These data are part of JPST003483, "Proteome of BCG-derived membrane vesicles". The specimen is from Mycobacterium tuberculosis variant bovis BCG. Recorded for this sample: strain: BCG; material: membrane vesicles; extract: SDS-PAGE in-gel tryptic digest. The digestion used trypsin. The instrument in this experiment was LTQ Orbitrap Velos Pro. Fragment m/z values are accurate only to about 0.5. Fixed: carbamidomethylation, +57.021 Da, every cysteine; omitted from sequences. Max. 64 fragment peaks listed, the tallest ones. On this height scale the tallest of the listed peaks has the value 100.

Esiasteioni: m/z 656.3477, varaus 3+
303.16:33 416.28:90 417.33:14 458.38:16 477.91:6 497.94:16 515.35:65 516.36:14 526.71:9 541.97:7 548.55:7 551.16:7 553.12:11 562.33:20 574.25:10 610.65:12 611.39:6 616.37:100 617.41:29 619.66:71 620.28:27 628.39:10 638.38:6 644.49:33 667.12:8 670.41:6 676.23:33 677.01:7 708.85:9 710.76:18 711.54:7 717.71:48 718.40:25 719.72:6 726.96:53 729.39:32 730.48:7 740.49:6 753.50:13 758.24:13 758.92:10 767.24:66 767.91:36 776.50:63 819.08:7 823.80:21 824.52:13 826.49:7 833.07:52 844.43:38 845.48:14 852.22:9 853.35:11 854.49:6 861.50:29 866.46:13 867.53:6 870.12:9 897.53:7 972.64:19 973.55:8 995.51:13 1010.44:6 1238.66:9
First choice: IDGTHQTLQ[Deamidated]GADLTVIGAR, probability 0.95
Molecular formula: C83H139N25O30; Monoisotopic mass: 1966.0120 Da; Error: +4.7 ppm; Matched intensity: 62%; Bonds covered: 11 of 18; Observed mass: 1966.021 Da; Order taken from the database: I1-D2, G3-T7, G17-R19
Explained peaks: 303.16 is y3, 416.28 is y4, 417.33 is y4 isotope, 458.38 is y9^2+, 477.91 is y10-18^2+, 515.35 is y5, 516.36 is y5 isotope, 526.71 is b10^2+, 551.16 is y11^2+, 562.33 is b11^2+, 616.37 is y6, 617.41 is y6 isotope, 619.66 is b12^2+, 676.23 is b13^2+, 726.96 is b14^2+, 729.39 is y7, 730.48 is y7 isotope, 753.50 is b7, 776.50 is b15^2+, 826.49 is y8-18, 833.07 is b16^2+, 844.43 is y8, 845.48 is y8 isotope, 866.46 is b8, 867.53 is b8 isotope, 870.12 is y17^2+, 972.64 is y10, 973.55 is y10 isotope, 995.51 is b9, 1238.66 is b12